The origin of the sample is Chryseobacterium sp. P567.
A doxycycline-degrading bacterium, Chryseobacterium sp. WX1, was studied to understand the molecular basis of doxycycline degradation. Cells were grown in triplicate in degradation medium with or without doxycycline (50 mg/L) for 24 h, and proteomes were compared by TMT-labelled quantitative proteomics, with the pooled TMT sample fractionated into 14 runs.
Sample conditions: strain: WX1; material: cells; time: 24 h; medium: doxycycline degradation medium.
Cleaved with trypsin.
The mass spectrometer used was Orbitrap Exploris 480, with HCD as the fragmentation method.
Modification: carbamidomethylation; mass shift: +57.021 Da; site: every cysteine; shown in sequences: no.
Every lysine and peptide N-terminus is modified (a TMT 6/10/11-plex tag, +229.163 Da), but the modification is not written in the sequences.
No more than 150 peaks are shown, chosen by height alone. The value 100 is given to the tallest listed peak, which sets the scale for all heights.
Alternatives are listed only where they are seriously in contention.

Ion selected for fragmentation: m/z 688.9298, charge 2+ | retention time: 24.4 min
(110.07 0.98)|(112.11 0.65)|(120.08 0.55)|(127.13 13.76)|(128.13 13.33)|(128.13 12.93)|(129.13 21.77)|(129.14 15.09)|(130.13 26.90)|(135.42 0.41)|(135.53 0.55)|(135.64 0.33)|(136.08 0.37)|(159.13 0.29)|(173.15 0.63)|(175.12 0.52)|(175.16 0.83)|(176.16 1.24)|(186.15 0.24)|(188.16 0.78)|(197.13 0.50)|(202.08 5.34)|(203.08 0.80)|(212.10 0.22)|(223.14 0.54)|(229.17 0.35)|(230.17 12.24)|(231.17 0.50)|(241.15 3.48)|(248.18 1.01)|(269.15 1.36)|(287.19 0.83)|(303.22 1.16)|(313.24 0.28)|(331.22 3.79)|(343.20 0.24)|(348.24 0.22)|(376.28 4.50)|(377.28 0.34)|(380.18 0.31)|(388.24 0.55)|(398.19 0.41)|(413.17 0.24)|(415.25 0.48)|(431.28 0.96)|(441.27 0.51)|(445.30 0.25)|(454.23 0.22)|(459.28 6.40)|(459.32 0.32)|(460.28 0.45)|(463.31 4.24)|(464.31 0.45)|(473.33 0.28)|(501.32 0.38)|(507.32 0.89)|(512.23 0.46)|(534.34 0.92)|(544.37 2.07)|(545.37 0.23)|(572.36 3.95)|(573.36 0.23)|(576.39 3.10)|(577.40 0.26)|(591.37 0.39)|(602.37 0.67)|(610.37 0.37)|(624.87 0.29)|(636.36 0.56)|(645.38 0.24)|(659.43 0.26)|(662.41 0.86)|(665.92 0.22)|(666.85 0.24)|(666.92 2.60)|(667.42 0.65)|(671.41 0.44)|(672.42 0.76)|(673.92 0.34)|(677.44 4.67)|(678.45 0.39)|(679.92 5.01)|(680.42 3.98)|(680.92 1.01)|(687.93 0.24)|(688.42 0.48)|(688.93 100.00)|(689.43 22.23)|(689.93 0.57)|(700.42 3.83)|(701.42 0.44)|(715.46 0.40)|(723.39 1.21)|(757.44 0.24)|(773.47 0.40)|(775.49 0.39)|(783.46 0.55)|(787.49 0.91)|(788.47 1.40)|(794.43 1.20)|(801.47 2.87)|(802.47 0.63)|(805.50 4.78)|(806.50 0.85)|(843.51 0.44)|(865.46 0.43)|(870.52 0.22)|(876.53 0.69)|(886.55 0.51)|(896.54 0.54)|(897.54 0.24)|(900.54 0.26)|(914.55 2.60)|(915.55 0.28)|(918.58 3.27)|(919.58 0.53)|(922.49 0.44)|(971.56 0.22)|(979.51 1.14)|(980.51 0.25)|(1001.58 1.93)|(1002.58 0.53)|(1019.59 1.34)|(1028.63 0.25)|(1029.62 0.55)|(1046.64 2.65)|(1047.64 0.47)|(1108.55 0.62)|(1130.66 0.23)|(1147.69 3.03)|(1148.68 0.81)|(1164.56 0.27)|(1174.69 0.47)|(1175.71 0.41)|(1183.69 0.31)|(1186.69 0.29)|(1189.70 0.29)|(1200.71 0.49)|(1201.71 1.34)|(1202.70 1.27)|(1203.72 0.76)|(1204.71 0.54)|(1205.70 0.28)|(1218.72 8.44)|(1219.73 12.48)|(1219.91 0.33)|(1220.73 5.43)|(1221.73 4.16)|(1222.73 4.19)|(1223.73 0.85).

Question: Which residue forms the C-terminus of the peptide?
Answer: It is lysine (K).

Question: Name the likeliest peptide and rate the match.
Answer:
1. TQIQTLSK (firm)

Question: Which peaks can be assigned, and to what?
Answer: reporter ion 127.13, reporter ion 128.13, reporter ion 128.13, reporter ion 129.13, reporter ion 129.14, reporter ion 130.13, tag ion 230.17, tag ion M+1 231.17, a1 303.22, b1 331.22, IQT internal 343.20, y1 376.28, y1 M+1 377.28, a2 431.28, b2-H2O 441.27, y2-H2O 445.30, b2 459.28, b2 M+1 460.28, y2 463.31, y2 M+1 464.31, a3 544.37, a3 M+1 545.37, b3 572.36, b3 M+1 573.36, y3 576.39, y3 M+1 577.40, y4-H2O 659.43, a4 672.42, y4 677.44, y4 M+1 678.45, precursor-H2O 2+ 679.92, precursor 2+ 688.93, precursor 2+ M+1 689.43, precursor 2+ M+2 689.93, b4 700.42, b4 M+1 701.42, a5 773.47, b5-H2O 783.46, y5-H2O 787.49, y5-NH3 788.47, b5 801.47, b5 M+1 802.47, y5 805.50, y5 M+1 806.50, a6 886.55, b6-H2O 896.54, b6-H2O M+1 897.54, b6 914.55, b6 M+1 915.55, y6 918.58, y6 M+1 919.58, b7 1001.58, b7 M+1 1002.58, y7-H2O 1028.63, y7-NH3 1029.62, y7 1046.64, y7 M+1 1047.64

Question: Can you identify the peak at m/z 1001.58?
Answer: m/z 1001.58 is due to b7, that is, the first 7 residues (TQIQTLS), charge 1+.